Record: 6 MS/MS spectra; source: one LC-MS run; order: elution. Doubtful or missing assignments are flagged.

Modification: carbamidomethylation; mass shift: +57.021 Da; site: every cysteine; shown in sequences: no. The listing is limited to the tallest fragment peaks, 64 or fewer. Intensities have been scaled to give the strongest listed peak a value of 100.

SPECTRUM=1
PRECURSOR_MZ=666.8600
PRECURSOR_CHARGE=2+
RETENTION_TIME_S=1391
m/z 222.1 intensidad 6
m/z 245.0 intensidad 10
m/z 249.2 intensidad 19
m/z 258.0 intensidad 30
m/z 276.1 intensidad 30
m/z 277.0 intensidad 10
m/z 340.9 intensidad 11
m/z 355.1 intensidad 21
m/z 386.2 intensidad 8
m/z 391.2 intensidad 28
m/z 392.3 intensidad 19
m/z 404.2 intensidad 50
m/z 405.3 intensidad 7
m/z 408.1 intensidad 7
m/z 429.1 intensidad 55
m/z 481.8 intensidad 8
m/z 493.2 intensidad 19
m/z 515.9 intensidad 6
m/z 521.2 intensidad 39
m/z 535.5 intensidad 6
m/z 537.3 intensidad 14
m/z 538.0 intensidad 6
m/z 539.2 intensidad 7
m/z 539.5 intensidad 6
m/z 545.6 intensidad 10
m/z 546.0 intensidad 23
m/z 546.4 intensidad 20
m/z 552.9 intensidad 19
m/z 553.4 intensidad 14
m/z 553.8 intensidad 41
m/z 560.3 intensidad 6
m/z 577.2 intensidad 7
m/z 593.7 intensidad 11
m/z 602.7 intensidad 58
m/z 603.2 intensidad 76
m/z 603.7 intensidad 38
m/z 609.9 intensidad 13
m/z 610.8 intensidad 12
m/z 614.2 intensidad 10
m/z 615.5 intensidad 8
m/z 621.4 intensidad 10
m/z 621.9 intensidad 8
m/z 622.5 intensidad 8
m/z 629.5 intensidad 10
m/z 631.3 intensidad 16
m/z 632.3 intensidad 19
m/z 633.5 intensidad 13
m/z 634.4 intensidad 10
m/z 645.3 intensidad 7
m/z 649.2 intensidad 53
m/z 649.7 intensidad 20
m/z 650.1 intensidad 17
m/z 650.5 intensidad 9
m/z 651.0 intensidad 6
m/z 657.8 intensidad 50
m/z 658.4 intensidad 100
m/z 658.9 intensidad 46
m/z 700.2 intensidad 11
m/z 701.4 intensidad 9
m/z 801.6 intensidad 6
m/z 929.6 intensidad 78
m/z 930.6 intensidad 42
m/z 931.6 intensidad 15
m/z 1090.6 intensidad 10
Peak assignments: y3 = 404.2 | y5 = 603.2 | y6 = 700.2 | y7^2 = 429.1 | y9 = 1090.6 | y9^2 = 546.0 | b5 = 633.5 | b7 = 801.6 | b8 = 929.6 | y3-H2O = 386.2 | prec-H2O^2 = 657.8 | y3 M+1 = 405.3 | b8 M+1 = 930.6
Best hit: IEYARPAKPCK
Reliability: fair, 80%
Alternatives: none of these [speculative, 20%]

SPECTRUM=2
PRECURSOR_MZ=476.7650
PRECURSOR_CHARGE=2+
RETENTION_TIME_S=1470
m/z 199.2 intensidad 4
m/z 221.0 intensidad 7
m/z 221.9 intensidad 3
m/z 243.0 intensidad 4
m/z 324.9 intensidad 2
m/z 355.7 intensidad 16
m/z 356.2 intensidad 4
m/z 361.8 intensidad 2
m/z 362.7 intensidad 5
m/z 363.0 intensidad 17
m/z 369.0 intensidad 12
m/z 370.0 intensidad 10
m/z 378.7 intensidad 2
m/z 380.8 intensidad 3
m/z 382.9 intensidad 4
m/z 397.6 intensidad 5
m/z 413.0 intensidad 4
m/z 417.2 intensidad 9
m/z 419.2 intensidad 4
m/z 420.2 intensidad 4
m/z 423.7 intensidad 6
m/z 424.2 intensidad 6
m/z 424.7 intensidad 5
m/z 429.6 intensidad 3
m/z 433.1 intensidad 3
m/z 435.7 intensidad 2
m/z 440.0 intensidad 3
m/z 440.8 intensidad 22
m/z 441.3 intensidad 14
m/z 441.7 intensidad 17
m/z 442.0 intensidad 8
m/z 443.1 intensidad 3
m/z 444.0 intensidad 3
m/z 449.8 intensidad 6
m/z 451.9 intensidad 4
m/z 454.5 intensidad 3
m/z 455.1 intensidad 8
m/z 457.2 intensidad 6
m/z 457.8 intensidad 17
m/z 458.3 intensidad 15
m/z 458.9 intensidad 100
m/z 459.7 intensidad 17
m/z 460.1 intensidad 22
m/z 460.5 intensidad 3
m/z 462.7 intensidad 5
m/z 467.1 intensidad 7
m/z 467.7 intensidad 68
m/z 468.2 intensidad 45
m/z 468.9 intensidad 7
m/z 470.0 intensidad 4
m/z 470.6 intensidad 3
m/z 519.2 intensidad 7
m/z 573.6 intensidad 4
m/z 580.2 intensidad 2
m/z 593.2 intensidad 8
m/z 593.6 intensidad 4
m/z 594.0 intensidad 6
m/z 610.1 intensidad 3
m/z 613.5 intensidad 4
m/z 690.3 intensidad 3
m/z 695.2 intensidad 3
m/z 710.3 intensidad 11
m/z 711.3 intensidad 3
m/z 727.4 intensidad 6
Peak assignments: y5 = 417.2 | y8 = 710.3 | y8^2 = 355.7 | b2 = 243.0 | b6 = 593.2 | b4-H2O = 419.2 | b4-NH3 = 420.2 | b5-NH3 = 519.2 | b8-NH3 = 690.3 | prec-H2O^2 = 467.7 | y8 M+1 = 711.3
Best hit: QNPPVGGGVK
Reliability: tentative, 50%
Alternatives: none of these [tentative, 50%]

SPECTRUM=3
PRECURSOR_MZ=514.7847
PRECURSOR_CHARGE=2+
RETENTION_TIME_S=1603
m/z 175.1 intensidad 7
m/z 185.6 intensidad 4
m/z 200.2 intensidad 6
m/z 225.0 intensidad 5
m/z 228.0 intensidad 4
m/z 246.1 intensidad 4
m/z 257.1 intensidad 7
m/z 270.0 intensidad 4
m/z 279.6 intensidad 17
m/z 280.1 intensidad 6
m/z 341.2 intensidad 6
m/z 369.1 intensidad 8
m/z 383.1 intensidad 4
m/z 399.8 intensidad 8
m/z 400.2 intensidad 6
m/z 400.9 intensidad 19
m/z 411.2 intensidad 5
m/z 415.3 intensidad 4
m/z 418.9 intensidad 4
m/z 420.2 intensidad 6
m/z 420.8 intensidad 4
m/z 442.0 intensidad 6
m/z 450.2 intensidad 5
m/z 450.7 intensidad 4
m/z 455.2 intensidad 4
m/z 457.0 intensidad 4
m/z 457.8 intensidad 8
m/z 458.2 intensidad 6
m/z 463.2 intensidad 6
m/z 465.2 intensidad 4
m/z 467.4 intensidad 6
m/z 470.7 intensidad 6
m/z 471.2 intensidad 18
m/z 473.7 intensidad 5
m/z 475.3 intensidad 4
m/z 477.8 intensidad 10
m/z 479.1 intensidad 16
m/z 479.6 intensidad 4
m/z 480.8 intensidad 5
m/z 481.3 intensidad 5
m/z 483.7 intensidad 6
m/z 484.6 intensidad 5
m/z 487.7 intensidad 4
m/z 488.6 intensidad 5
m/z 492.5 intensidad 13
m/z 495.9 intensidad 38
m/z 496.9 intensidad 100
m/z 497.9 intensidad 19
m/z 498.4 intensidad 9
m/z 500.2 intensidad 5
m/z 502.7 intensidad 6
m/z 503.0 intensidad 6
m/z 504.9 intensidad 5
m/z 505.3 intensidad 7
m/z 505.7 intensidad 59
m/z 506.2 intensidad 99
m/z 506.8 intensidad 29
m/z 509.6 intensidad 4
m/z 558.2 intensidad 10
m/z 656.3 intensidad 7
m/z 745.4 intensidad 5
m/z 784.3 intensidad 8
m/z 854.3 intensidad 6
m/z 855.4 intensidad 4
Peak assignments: y1 = 175.1 | y4 = 558.2 | y4^2 = 279.6 | b2 = 228.0 | b4 = 471.2 | b7 = 854.3 | y6-NH3 = 784.3 | a2 = 200.2 | prec-H2O^2 = 505.7 | b7 M+1 = 855.4
Best hit: NLQDRLNR
Reliability: speculative, 30%
Alternatives: none of these [fair, 70%]

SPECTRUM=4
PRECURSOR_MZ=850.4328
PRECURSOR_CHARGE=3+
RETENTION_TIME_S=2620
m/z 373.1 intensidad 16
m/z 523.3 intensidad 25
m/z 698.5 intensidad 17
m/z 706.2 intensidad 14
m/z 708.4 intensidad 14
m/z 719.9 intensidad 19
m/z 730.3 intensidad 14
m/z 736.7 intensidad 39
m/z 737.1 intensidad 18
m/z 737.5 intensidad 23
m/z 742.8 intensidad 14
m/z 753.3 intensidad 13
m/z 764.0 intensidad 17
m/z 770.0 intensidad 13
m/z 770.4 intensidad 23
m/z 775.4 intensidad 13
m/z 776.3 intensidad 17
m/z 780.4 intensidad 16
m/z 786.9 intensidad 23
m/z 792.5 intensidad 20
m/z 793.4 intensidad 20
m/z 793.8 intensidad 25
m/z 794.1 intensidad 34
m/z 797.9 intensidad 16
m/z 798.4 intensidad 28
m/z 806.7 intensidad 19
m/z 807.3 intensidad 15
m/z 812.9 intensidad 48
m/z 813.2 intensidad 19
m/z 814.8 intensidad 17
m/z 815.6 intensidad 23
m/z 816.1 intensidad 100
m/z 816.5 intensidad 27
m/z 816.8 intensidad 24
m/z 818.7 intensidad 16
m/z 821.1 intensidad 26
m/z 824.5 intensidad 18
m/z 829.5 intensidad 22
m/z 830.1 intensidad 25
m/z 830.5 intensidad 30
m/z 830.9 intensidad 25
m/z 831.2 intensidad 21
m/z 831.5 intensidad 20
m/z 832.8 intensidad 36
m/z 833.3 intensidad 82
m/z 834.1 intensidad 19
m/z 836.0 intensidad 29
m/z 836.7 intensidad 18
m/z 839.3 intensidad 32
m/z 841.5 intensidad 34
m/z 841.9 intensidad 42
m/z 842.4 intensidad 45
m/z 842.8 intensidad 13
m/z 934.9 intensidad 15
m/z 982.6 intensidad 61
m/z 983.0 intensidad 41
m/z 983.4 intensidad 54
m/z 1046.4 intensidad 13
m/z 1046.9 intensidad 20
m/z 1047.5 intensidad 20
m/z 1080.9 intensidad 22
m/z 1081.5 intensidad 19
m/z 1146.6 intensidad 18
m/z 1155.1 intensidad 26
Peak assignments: y8 = 776.3 | y15^2 = 775.4 | y19^2 = 982.6 | y20^2 = 1046.9 | y21^3 = 736.7 | y23^3 = 812.9 | b7 = 830.5 | b14^2 = 753.3 | b20^2 = 1080.9
Best hit: IKTDKPFGINGSMDLRDGVDASGR
Reliability: good, 90%
Alternatives: -
Modified residues: none

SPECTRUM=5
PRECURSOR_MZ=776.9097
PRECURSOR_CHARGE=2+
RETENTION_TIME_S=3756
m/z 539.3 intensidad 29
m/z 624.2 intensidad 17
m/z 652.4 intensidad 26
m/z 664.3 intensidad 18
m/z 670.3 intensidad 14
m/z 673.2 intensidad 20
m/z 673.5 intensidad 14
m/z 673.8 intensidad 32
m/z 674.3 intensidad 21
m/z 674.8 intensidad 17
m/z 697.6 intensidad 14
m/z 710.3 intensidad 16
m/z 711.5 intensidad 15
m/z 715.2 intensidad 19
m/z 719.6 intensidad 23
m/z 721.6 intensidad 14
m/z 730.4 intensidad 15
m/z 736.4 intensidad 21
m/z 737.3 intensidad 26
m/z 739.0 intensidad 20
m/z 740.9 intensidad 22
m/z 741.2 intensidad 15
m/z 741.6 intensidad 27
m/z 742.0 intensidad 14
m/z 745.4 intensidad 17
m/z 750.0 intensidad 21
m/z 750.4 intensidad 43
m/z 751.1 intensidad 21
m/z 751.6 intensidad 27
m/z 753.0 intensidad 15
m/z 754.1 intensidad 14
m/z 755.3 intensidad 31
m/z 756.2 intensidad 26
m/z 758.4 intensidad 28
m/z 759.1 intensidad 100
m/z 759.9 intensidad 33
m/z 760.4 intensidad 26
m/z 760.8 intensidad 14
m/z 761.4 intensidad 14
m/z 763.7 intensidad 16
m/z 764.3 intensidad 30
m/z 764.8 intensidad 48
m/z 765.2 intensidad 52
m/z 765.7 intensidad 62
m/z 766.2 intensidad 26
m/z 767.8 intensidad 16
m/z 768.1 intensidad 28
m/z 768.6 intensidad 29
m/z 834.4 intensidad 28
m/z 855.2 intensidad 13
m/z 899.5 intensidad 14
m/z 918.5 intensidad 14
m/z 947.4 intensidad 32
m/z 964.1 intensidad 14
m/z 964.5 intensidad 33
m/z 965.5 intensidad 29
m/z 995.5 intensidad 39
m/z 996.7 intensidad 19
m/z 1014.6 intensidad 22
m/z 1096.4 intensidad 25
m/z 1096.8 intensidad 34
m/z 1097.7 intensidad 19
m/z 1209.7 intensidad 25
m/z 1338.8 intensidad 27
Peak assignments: y4 = 539.3 | y5 = 652.4 | y6 = 765.7 | y8 = 995.5 | y9 = 1096.8 | y10 = 1209.7 | y11 = 1338.8 | b6 = 673.5 | b9 = 1014.6 | prec-H2O^2 = 768.1 | y9 M+1 = 1097.7
Best hit: TLEITDDILQTYK
Reliability: fair, 75%
Alternatives: TLEITDEVLQTYK [speculative, 5%]; none of these [speculative, 20%]
The fragments do not clearly separate these candidates.

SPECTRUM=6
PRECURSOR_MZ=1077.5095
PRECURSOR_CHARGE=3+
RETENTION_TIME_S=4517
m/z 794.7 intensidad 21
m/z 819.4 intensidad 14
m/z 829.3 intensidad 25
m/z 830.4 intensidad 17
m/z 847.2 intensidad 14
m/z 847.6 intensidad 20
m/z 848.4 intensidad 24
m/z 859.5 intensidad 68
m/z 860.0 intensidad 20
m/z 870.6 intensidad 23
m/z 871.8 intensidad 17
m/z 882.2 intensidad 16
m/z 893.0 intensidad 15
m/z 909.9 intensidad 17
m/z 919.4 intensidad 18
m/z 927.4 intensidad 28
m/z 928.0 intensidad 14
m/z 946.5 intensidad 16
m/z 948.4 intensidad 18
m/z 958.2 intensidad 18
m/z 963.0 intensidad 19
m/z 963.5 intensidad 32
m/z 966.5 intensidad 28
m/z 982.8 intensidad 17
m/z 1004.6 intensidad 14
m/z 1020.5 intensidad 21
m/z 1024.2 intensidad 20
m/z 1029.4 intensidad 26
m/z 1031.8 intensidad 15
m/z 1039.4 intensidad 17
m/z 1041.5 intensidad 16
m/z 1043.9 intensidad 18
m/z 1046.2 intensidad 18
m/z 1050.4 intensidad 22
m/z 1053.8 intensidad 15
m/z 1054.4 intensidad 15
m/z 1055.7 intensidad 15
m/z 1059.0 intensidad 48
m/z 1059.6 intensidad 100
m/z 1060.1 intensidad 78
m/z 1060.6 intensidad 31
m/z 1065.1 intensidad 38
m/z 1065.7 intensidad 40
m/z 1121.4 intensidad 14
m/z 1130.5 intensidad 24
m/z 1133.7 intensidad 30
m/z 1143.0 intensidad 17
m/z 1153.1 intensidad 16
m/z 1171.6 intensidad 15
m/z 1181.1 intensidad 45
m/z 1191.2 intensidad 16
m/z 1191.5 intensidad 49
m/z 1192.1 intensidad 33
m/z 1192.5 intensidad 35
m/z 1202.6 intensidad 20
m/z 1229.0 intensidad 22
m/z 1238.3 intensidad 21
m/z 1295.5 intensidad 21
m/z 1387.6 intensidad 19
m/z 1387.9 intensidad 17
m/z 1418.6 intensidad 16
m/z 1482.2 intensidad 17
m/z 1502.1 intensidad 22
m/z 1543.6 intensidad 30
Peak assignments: no assignments
Best hit: unknown

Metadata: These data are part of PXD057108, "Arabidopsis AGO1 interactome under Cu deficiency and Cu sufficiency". The sample was taken from Arabidopsis thaliana. The study searches for proteins interacting with ARGONAUTE 1 (AGO1) in Arabidopsis seedlings grown under copper deficiency or copper sufficiency. Twin-Strep-tagged AGO1 complexes from independent transgenic lines were affinity purified and identified by tandem MS, with a TST-GFP line as a control for nonspecific binding. Seedlings grown 12 days on Cu-sufficient or Cu-deficient plates; TST-AGO1 complexes purified on Strep-Tactin XT; short SDS-PAGE, in-gel trypsin digestion, C18 desalting; nanoLC C18 60 min gradient, Orbitrap Fusion positive DDA Top50 with CID ion-trap MS/MS. Experimental condition: strain: Col-0; material: seedlings; time: 12 days growth; extract: Strep-Tactin affinity purification of TST-AGO1 complexes. For digestion, trypsin was used. The measurements used Orbitrap Fusion as the mass spectrometer and CID for fragmentation. Fragment m/z values are accurate only to about 0.5.